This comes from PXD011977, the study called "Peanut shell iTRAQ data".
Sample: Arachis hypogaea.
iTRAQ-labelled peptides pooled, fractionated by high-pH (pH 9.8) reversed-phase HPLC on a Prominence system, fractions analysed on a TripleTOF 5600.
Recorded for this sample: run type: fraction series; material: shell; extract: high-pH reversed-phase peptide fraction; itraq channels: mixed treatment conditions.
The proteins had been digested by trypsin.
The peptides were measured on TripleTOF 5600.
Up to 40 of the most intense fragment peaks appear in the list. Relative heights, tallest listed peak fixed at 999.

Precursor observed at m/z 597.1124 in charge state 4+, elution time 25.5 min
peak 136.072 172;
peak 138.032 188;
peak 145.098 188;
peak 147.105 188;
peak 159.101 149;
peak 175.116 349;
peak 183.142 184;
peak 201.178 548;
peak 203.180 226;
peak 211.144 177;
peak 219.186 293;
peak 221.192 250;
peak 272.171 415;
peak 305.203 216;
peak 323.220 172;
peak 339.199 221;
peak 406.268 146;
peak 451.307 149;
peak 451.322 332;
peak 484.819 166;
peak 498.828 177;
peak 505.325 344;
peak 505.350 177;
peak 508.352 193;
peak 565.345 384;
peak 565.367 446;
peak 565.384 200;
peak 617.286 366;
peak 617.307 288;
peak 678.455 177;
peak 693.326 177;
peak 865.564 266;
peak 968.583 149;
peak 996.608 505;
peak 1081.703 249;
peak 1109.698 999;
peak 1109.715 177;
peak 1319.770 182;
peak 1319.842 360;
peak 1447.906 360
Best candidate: [iTRAQ8plex]-K[iTRAQ8plex]AGMIPLQMELGGK[iTRAQ8plex] - almost certain
Intensity explained: 36%; Bond coverage: 9 of 13; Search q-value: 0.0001; Neutral mass: 2384.420 Da; Order not fixed by the main ion series: K1-G3, P6-L7, M9-E10
Fragment matches: y1 at 451.32 | y2 at 508.35 | y3 at 565.37 | y4 at 678.46 | b3 at 865.56 | b4 at 996.61 | a5 at 1081.70 | b5 at 1109.70 | b7 at 1319.84 | b8 at 1447.91